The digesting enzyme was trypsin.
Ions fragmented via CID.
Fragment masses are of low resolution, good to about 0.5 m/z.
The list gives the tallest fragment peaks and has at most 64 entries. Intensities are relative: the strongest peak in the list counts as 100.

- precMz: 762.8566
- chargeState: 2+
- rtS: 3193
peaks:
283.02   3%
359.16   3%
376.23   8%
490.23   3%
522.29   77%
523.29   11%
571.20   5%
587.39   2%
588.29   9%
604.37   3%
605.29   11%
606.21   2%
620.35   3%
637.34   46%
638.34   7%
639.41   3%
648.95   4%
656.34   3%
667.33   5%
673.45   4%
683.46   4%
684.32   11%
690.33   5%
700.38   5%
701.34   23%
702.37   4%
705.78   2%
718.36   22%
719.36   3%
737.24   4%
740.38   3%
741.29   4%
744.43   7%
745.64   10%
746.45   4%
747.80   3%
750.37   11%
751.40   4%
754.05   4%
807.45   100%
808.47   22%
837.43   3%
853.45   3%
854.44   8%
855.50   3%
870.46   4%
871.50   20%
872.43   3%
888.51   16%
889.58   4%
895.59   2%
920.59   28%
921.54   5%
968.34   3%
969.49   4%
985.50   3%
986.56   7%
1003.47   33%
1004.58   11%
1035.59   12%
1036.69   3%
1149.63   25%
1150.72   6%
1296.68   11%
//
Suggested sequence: NNFNDIGLDPSYR (prob. 0.99)
Modifications: none | Mass error: -1.2 ppm | Explained intensity: 85% | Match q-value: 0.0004 | Precursor neutral mass: 1523.699 Da | Order taken from the database: P10-R13
Annotation: y_4+ = 522.29 | y_5+ +D = 637.34 | y_6+ +L = 750.37 | y_7+ +G = 807.45 | y_8+ +I = 920.59 | y_9+ +D = 1035.59 | y_10+ +N = 1149.63 | y_11+ +F = 1296.68 | y_11++ = 648.95 | b_3+ +NNF = 376.23 | b_4+ +N = 490.23 | b_5+ +D = 605.29 | b_6+ +I = 718.36 | b_8+ +GL = 888.51 | b_9+ +D = 1003.47 | y_5-NH3+ = 620.35 | b_3-NH3+ = 359.16 | b_5-H2O+ = 587.39 | b_5-NH3+ = 588.29 | b_6-H2O+ = 700.38 | b_6-NH3+ = 701.34 | b_8-H2O+ = 870.46 | b_8-NH3+ = 871.50 | b_9-H2O+ = 985.50 | b_9-NH3+ = 986.56 | a_6+ = 690.33 | precursor-H2O++ = 754.05 | y_4+ iso1 = 523.29 | b_5+ iso1 = 606.21 | y_5+ iso1 = 638.34 | b_6-NH3+ iso1 = 702.37 | b_6+ iso1 = 719.36 | y_6+ iso1 = 751.40 | y_7+ iso1 = 808.47 | b_8-NH3+ iso1 = 872.43 | b_8+ iso1 = 889.58 | y_8+ iso1 = 921.54 | b_9+ iso1 = 1004.58 | y_9+ iso1 = 1036.69 | y_10+ iso1 = 1150.72